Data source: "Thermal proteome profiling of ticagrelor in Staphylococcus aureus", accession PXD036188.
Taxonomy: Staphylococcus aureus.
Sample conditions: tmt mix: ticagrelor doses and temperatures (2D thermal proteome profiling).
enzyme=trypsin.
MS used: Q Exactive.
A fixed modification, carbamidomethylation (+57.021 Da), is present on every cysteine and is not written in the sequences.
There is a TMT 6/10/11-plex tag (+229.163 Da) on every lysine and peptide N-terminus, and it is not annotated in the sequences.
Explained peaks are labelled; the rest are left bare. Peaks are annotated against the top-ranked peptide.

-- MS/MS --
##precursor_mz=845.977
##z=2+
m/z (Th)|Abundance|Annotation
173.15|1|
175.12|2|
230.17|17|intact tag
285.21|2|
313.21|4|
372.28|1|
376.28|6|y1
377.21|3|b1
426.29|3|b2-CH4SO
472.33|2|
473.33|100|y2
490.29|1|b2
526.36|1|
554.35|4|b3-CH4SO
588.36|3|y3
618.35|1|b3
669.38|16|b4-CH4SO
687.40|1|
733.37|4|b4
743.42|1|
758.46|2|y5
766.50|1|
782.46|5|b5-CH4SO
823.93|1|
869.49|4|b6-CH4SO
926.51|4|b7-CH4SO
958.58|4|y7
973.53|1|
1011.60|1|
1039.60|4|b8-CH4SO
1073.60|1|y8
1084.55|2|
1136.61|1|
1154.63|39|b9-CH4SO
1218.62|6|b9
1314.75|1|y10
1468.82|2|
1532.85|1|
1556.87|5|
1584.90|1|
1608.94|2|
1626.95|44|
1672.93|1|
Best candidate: M[+15.9949]LQDLSGIDPK (0.99)
Elemental formula: C68[13C]8H129N15[15N]2O23S; Intensity explained: 74%; Bond coverage: 8 of 10; Observed mass: 1689.939 Da; Order taken from the database: L5-S6, G7-I8